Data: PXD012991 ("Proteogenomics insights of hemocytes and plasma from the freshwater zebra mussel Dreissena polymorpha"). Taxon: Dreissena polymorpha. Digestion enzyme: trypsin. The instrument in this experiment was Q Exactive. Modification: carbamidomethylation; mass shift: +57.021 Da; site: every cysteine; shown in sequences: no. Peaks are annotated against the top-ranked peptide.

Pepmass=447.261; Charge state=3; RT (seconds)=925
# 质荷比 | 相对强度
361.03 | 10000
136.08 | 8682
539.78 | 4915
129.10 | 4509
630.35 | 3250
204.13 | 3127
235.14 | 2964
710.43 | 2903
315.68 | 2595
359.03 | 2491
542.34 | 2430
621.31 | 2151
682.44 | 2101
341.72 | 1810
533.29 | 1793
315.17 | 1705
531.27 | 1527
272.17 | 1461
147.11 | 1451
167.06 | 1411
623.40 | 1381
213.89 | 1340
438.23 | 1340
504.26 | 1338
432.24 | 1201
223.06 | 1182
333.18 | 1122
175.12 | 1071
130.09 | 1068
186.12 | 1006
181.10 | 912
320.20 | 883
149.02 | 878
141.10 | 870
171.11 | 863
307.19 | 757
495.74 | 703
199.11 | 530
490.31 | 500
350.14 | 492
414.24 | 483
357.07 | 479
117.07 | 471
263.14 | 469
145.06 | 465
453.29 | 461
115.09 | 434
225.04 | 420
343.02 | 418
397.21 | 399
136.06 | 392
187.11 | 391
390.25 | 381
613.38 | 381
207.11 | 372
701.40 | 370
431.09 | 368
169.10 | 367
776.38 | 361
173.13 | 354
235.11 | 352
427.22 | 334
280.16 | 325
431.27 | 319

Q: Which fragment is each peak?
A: y1+ +K 147.11; y2+ +G 204.13; y3+ +E 333.18; y4+ +V 432.24; y5+ +T 533.29; y6+ +P 630.35; y6++ 315.68; b2+ +SG 145.06; b4+ +IR 414.24; b5+ +K 542.34; b6++ +P 320.20; b7+ +A 710.43; y1-H2O+ 129.10; y1-NH3+ 130.09; y2-H2O+ 186.12; y2-NH3+ 187.11; y3-H2O+ 315.17; a2+ 117.07; a7+ 682.44; internal PTVE 427.22; internal RKPA 453.29

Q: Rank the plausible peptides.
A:
* SGIRKPAPTVEGK - 0.99